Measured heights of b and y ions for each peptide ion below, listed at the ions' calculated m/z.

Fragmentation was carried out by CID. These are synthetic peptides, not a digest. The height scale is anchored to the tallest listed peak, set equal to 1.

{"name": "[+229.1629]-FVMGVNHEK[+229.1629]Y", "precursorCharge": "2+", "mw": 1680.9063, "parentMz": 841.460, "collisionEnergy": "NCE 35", "mz_values": [377.239, 476.307, 538.290, 539.339, 572.295, 603.811, 607.348, 653.345, 664.369, 668.382, 750.924, 763.437, 805.441, 877.480, 919.484, 1014.539, 1018.552, 1075.573, 1143.582, 1206.614, 1305.682], "intensity_values": [0.360, 0.460, 0.030, 0.440, 0.020, 0.040, 0.380, 0.100, 0.270, 0.280, 1.000, 0.680, 0.310, 0.240, 0.340, 0.170, 0.070, 0.500, 0.270, 0.430, 0.210], "label": ["b1", "b2", "y7++", "y2", "b8++", "y8++", "b3", "y9++", "b4", "y3", "b9++", "b5", "y4", "b6", "y5", "b7", "y6", "y7", "b8", "y8", "y9"]}

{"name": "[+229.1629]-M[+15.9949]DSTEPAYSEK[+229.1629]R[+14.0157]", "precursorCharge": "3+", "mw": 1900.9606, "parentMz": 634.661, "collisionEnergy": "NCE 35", "mz_values": [189.135, 273.700, 338.221, 377.206, 381.737, 463.269, 492.233, 498.787, 546.393, 547.314, 579.265, 611.835, 662.359, 675.435, 680.312, 705.875, 762.467, 763.388, 809.355, 857.424, 906.408, 925.530, 977.445, 996.568, 1093.620, 1140.508, 1356.583], "intensity_values": [0.050, 0.580, 0.020, 0.040, 0.020, 0.060, 0.180, 0.020, 0.100, 1.000, 0.090, 0.220, 0.120, 0.020, 0.360, 0.540, 0.070, 0.260, 0.440, 0.240, 0.020, 0.040, 0.080, 0.030, 0.050, 0.010, 0.080], "label": ["y1", "y2++", "y3++", "b1", "y4++", "y5++", "b2", "y6++", "y2", "y7++", "b3", "y8++", "y9++", "y3", "b4", "y10++", "y4", "y11++", "b5", "b11++", "b6", "y5", "b7", "y6", "y7", "b8", "b10"]}

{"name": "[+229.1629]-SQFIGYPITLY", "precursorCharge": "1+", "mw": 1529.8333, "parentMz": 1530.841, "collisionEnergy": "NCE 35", "mz_values": [445.261, 592.329, 606.350, 705.413, 762.435, 925.498, 1022.551, 1086.587, 1135.635, 1236.683, 1349.767], "intensity_values": [0.030, 0.160, 0.010, 0.270, 0.320, 1.000, 0.060, 0.010, 0.300, 0.240, 0.290], "label": ["b2", "b3", "y5", "b4", "b5", "b6", "b7", "y9", "b8", "b9", "b10"]}

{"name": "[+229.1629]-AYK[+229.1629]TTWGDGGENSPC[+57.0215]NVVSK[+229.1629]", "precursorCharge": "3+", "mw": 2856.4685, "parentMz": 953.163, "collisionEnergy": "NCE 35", "mz_values": [301.207, 376.276, 411.268, 461.792, 463.308, 464.271, 512.316, 516.789, 560.305, 562.376, 605.355, 633.866, 661.445, 691.379, 719.890, 748.401, 775.488, 812.922, 821.529, 824.894, 869.944, 913.460, 917.933, 922.576, 935.518, 961.986, 1023.624, 1032.571, 1042.001, 1099.023, 1119.603, 1148.557, 1197.610, 1198.091, 1209.703, 1233.646, 1241.607, 1266.725, 1279.141, 1381.752, 1438.773, 1476.731, 1495.795, 1624.837, 1648.780, 1738.880, 1825.912], "intensity_values": [0.010, 0.070, 0.020, 0.020, 0.200, 0.040, 0.060, 0.050, 0.010, 0.250, 0.060, 0.040, 0.080, 1.000, 0.050, 0.060, 0.090, 0.150, 0.040, 0.020, 0.180, 0.290, 0.040, 0.070, 0.090, 0.010, 0.040, 0.440, 0.030, 0.200, 0.090, 0.280, 0.020, 0.170, 0.040, 0.080, 0.040, 0.020, 0.040, 0.100, 0.020, 0.180, 0.010, 0.030, 0.020, 0.020, 0.030], "label": ["b1", "y1", "b3++", "b4++", "y2", "b2", "b5++", "y7++", "y8++", "y3", "b6++", "b7++", "y4", "b8++", "b9++", "b10++", "y5", "b11++", "b3", "y14++", "b12++", "b13++", "y15++", "b4", "y6", "b14++", "b5", "y7", "b15++", "b16++", "y8", "b17++", "y18++", "b18++", "b6", "y9", "b19++", "b7", "y19++", "b8", "b9", "y12", "b10", "b11", "y14", "b12", "b13"]}

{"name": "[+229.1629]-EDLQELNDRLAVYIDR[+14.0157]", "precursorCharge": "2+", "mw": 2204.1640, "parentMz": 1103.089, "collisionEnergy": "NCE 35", "mz_values": [359.213, 474.240, 510.303, 580.309, 587.324, 679.377, 681.380, 715.382, 745.902, 750.414, 763.904, 809.931, 813.438, 844.425, 863.499, 866.473, 894.970, 923.987, 951.512, 957.509, 1009.026, 1019.600, 1071.552, 1186.579, 1342.680, 1361.754, 1455.764, 1526.801, 1625.870, 1731.939, 1788.933], "intensity_values": [0.030, 0.170, 0.040, 0.020, 0.040, 0.020, 0.030, 0.080, 0.010, 0.040, 0.010, 0.020, 0.080, 0.170, 0.050, 1.000, 0.080, 0.330, 0.060, 0.070, 0.510, 0.150, 0.240, 0.530, 0.020, 0.020, 0.020, 0.020, 0.030, 0.010, 0.010], "label": ["b1", "b2", "y8++", "y4", "b3", "y5", "y11++", "b4", "y12++", "y6", "b11++", "y13++", "b12++", "b5", "y7", "y14++", "b13++", "y15++", "b14++", "b6", "b15++", "y8", "b7", "b8", "b9", "y11", "b10", "b11", "b12", "y14", "b13"]}

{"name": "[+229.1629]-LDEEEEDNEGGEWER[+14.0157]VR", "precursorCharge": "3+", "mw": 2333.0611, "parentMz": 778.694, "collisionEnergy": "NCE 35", "mz_values": [222.656, 274.187, 343.254, 380.217, 444.304, 458.281, 473.249, 501.759, 566.281, 573.347, 587.324, 623.302, 680.816, 716.366, 745.337, 759.426, 809.858, 845.409, 874.380, 938.901, 945.490, 974.452, 996.414, 1002.512, 1030.948, 1080.482, 1089.479, 1203.521, 1245.597, 1332.564, 1389.586, 1575.650, 1890.771], "intensity_values": [0.030, 0.020, 0.040, 0.110, 0.040, 0.260, 0.030, 0.380, 0.040, 0.020, 0.110, 0.870, 0.180, 0.240, 0.250, 0.040, 0.140, 0.260, 0.110, 0.360, 0.010, 0.180, 0.160, 0.040, 0.110, 0.210, 1.000, 0.060, 0.040, 0.120, 0.010, 0.050, 0.020], "label": ["y3++", "y2", "b1", "y5++", "y3", "b2", "y7++", "y8++", "y9++", "y4", "b3", "y10++", "y11++", "b4", "y12++", "y5", "y13++", "b5", "y14++", "y15++", "y7", "b6", "y16++", "y8", "b15++", "b16++", "b7", "b8", "y10", "b9", "b10", "b12", "b14"]}

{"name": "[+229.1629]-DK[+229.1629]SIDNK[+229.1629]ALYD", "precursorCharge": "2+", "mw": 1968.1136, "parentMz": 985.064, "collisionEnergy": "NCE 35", "mz_values": [345.197, 509.303, 702.455, 744.953, 780.472, 789.487, 812.969, 837.014, 838.487, 902.571, 918.545, 952.530, 1017.598, 1067.557, 1131.641, 1180.641, 1267.673, 1624.931], "intensity_values": [0.031, 0.031, 0.062, 0.292, 0.631, 0.046, 0.969, 0.908, 0.154, 0.062, 1.000, 0.815, 0.938, 0.092, 0.046, 0.015, 0.046, 0.046], "label": ["b1", "b5++", "b2", "b7++", "b8++", "b3", "y10++", "b9++", "y5", "b4", "b10++", "y6", "b5", "y7", "b6", "y8", "y9", "y10"]}

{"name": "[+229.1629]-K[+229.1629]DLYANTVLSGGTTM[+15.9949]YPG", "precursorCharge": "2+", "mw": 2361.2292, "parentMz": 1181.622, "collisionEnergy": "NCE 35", "mz_values": [584.238, 587.428, 685.286, 702.455, 738.945, 742.308, 782.461, 799.329, 810.972, 815.539, 839.482, 886.361, 890.006, 940.530, 978.602, 999.445, 1014.048, 1049.640, 1095.579, 1098.514, 1144.106, 1163.682, 1199.561, 1264.730, 1313.604, 1363.799, 1476.883, 1547.705, 1563.915, 1620.936, 1677.958, 1779.005, 1880.053], "intensity_values": [0.038, 0.076, 0.025, 0.177, 0.076, 0.051, 0.063, 0.038, 0.089, 0.114, 0.089, 0.063, 0.253, 0.215, 0.203, 0.038, 0.709, 0.240, 1.000, 0.114, 0.139, 0.494, 0.013, 0.089, 0.025, 0.316, 0.329, 0.025, 0.114, 0.127, 0.101, 0.051, 0.025], "label": ["y5", "b1", "y6", "b2", "b9++", "y7", "b10++", "y8", "b11++", "b3", "b12++", "y9", "b13++", "b14++", "b4", "y10", "b15++", "b5", "b16++", "y11", "b17++", "b6", "y12", "b7", "y13", "b8", "b9", "y15", "b10", "b11", "b12", "b13", "b14"]}